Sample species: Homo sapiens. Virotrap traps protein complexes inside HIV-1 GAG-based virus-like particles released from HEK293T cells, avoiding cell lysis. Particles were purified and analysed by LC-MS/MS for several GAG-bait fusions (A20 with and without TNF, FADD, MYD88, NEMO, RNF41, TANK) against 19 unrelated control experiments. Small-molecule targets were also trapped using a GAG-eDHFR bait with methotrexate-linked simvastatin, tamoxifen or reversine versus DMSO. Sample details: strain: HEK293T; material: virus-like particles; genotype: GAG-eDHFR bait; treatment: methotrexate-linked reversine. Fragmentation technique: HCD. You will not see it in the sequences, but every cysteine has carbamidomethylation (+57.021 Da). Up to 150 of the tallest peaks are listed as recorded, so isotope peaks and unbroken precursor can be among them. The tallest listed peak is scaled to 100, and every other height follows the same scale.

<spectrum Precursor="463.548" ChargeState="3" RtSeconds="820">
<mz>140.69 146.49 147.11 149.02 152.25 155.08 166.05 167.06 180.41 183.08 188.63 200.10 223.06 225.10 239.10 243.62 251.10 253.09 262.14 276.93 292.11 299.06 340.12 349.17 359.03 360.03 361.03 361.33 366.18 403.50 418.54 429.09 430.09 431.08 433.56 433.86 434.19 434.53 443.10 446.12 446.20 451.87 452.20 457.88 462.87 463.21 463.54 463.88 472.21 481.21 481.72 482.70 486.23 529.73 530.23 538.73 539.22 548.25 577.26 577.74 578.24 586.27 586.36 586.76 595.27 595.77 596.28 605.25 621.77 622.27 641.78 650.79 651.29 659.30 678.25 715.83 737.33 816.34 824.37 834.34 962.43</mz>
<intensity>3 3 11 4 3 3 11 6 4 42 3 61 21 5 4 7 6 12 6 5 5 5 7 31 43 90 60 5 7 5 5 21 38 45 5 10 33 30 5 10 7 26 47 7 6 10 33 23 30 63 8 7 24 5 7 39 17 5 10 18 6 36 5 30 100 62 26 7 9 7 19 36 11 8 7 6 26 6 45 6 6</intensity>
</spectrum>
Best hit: AQLDHSGGHHSDK
Probability correct: 99%
Mods: none | Share of listed intensity explained: 56% | Bond coverage: 10 of 12 | Protein's organism: Homo sapiens | Stretches of unproven order: G7-H9
Explained peaks:
* 147.11 = y1+
* 183.08 = b2-NH3+
* 200.10 = b2+
* 225.10 = int. HS
* 243.62 = y4++
* 253.09 = int. DH
* 262.14 = y2+
* 340.12 = int. DHS
* 349.17 = y3+
* 366.18 = int. LDH
* 452.20 = b9++
* 457.88 = p-NH3+++
* 463.54 = p+++
* 472.21 = y9-H2O++
* 481.21 = y9++
* 481.72 = y9++ isotope
* 486.23 = y4+
* 538.73 = y10++
* 539.22 = y10++ isotope
* 548.25 = b5-NH3+
* 586.27 = y11-H2O++
* 586.76 = y11-NH3++
* 595.27 = y11++
* 595.77 = y11++ isotope
* 596.28 = y11++ 2nd isotope
* 621.77 = b12++
* 622.27 = b12++ isotope
* 650.79 = y12-NH3++
* 651.29 = y12-NH3++ isotope
* 659.30 = y12++
* 737.33 = y7+
* 824.37 = y8+